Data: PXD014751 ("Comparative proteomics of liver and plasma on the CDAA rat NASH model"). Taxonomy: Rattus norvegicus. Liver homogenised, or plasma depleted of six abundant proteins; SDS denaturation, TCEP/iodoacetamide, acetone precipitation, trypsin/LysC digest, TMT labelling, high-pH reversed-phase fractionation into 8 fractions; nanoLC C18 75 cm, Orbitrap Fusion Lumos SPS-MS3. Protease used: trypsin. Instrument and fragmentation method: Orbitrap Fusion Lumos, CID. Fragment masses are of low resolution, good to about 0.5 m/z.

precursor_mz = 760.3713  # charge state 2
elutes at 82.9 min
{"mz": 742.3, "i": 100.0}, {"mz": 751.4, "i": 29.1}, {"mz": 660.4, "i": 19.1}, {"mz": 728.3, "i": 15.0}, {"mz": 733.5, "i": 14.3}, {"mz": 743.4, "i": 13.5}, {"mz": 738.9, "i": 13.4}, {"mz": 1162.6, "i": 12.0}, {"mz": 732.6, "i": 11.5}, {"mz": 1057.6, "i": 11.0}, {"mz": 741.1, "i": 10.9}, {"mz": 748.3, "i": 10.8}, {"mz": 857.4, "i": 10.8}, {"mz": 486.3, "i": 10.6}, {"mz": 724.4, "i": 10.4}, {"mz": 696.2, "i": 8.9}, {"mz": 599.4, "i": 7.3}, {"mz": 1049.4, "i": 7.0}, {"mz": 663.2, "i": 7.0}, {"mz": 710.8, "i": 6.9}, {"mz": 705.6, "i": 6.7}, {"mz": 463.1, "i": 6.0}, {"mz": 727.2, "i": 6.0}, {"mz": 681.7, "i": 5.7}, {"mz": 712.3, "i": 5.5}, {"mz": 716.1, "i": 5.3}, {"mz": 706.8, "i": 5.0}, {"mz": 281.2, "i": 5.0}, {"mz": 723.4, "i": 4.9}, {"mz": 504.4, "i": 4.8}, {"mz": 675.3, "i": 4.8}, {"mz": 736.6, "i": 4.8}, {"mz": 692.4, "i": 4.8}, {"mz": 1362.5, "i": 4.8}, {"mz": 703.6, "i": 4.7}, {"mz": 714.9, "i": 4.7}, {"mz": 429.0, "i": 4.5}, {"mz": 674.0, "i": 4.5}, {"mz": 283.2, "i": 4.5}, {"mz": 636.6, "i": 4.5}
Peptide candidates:
1. [+229.1629]-QLQEEAEQC[+57.0215]R	0.99
Mods: a TMT 6/10/11-plex tag on the N-terminus and carbamidomethylation on C9
Calculated monoisotopic mass: 1518.7299 Da
Order taken from the database: A6-E7, Q8-R10
Peak identities: 463.1 [y3], 663.2 [y5], 1049.4 [y8], 1162.6 [y9], 599.4 [b3], 728.3 [b4], 857.4 [b5], 1057.6 [b7], 751.4 [prec-H2O++]